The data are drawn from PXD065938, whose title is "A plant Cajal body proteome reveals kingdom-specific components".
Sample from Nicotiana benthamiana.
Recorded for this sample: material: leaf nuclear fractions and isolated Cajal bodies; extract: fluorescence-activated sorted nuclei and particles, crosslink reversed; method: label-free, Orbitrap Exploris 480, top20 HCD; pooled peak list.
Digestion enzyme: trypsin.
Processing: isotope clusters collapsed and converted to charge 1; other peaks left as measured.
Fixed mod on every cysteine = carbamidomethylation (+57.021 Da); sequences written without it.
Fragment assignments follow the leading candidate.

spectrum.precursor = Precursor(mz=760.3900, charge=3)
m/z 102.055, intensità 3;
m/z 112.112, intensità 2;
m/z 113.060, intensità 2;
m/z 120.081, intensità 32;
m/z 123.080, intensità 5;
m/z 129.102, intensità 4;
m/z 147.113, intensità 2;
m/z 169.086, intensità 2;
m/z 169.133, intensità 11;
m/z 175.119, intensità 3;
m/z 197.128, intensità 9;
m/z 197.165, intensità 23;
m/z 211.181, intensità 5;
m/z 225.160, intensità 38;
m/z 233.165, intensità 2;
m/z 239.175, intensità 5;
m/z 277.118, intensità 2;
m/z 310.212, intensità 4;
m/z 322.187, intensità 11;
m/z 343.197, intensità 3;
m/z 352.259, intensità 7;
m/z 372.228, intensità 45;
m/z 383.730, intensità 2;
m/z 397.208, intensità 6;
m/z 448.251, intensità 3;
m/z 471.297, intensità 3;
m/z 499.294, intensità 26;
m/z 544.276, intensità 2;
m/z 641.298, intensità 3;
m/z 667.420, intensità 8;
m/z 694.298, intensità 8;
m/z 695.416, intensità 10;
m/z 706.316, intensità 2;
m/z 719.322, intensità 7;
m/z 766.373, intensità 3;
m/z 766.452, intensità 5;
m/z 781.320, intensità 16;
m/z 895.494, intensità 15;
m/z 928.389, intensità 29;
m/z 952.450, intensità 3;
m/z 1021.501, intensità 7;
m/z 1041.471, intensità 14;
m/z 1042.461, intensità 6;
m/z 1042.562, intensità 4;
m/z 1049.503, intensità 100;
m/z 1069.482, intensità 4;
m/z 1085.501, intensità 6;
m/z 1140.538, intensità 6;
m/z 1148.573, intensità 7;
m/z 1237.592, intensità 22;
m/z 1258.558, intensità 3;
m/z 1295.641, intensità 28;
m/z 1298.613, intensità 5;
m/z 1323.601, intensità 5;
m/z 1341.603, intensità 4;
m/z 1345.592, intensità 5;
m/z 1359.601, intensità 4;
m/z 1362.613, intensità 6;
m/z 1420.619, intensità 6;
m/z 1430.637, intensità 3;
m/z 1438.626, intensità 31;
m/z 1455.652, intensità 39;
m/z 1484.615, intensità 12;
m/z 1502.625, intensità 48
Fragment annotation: {"147.113": "y1 +K", "781.320": "y7", "928.389": "y8 +F", "1041.471": "y9 +I", "1140.538": "y10 +V", "1237.592": "y11 +P", "239.175": "b2 +(+26.02)-VL", "352.259": "b3 +L", "499.294": "b4 +M(+15.99)", "695.416": "b6 +PV", "766.452": "b7 +A", "895.494": "b8 +E", "1042.562": "b9 +F", "129.102": "y1-H2O", "211.181": "a2", "471.297": "a4", "667.420": "a6", "310.212": "int(PVI)", "397.208": "int(PVAE)", "544.276": "int(PVAEF)", "102.055": "imm(E)", "120.081": "imm(F)"}
Best hit: (+26.02)-VLLM(+15.99)PVAEFPVIFSEDESSK, 85%
Modified residues: an acetaldehyde adduct on the N-terminus and oxidation on M4
Theoretical neutral mass: 2278.1443 Da
Matched intensity: 31%
Bond coverage: 12 of 19
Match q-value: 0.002
Residues whose order the peaks leave open: V1-L2, P5-V6, S14-S19